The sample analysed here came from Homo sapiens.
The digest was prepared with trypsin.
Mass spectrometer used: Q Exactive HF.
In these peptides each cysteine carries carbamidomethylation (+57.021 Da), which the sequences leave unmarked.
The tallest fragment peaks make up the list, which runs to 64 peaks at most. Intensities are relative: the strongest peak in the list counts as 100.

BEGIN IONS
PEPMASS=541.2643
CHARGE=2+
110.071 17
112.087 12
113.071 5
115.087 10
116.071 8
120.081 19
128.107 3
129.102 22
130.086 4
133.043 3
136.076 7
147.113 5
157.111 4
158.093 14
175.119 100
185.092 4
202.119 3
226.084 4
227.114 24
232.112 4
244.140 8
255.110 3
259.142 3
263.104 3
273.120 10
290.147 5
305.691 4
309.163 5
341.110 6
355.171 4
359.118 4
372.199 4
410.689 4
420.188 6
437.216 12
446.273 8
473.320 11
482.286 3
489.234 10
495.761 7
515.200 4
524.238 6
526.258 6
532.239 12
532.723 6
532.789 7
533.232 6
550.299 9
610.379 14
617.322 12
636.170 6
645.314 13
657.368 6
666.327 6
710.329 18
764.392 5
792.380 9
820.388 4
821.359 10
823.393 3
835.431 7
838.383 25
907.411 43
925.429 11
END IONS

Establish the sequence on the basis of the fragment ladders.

The neutral mass of the precursor (m/z 541.2643, 2+) is 1080.514 Da.

y series, reading in from the C-terminus, initial value water plus a proton (19.018):
y1 175.119: +156.101 = R
y2 290.147: +115.028 = D
y3 437.216: +147.069 = F
y4 550.299: +113.083 = L/I
y5 710.329: +160.030 = C(+57.02)
y6 838.383: +128.054 = Q
MH+ exceeds the last y ion by 243.14, corresponding to tentatively D + K, or R + S, order unknown

From the N-terminus, the b series, with one proton (1.007) as its origin:
b2 244.140: +243.133 = tentatively D + K, or R + S, order unknown
b3 372.199: +128.059 = Q
b5 645.314: +273.115 = tentatively C(+57.02) + L/I, or S + W, order unknown
b6 792.380: +147.066 = F
b7 907.411: +115.031 = D
From the last b ion to the whole peptide (MH+, less water): 156.10 = R

From these steps alone: <243.133>QCLFDR. Read L as L or I.

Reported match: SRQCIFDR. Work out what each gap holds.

The gap of 243.133 is SR, calculated 243.133.
Peptide mass: 1080.513 Da (calculated).

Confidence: 0.99
Annotation: 175.12 [y1], 907.41 [b7], 838.38 [y6], 227.11 [b2-NH3], 120.08 [imm F], 710.33 [y5], 158.09 [y1-NH3], 645.31 [b5], 617.32 [a5], 112.09 [imm R-NH3], 437.22 [y3], 821.36 [y6-NH3], 273.12 [y2-NH3], 489.23 [y7-NH3++], 550.30 [y4], 792.38 [b6], 244.14 [b2], 420.19 [y3-NH3], 290.15 [y2], 764.39 [a6], 355.17 [b3-NH3], 410.69 [y6-H2O++], 372.20 [b3], 515.20 [b4-NH3], 263.10 [FD internal], 133.04 [imm C(cam)]